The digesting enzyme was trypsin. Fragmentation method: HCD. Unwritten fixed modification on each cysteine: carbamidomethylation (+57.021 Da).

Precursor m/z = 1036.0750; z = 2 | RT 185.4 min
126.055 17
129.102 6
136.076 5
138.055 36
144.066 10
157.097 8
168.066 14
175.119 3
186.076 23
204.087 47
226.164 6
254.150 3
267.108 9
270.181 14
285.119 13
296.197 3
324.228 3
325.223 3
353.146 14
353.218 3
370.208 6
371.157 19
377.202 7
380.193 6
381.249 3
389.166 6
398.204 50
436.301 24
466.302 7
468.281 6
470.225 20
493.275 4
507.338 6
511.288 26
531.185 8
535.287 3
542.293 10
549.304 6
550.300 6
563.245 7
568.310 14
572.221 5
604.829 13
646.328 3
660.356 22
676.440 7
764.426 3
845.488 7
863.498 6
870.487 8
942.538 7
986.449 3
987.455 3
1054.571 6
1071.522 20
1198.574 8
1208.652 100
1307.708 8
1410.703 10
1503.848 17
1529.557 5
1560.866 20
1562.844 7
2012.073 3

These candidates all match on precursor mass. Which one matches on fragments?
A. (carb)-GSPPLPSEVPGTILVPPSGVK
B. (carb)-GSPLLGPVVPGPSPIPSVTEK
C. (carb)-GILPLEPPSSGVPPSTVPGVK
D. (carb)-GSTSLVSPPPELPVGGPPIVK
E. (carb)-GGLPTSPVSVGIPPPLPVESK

Candidate B: (carb)-GSPLLGPVVPGPSPIPSVTEK.

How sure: 99%
What each peak is: 377.202 y3, 660.356 y6, 870.487 y8, 1054.571 y10, 1208.652 y12, 604.829 y12^2+, 1307.708 y13, 1503.848 y15, 1560.866 y16, 942.538 y19^2+, 285.119 b3, 398.204 b4, 511.288 b5, 568.310 b6, 764.426 b8, 863.498 b9, 129.102 y1-18, 267.108 b3-18, 380.193 b4-18, 493.275 b5-18, 550.300 b6-18, 845.488 b9-18, 370.208 a4, 254.150 GPV internal, 296.197 PVV internal, 324.228 PLL internal, 353.218 GPVV internal, 381.249 PLLG internal, 549.304 PGPSPI internal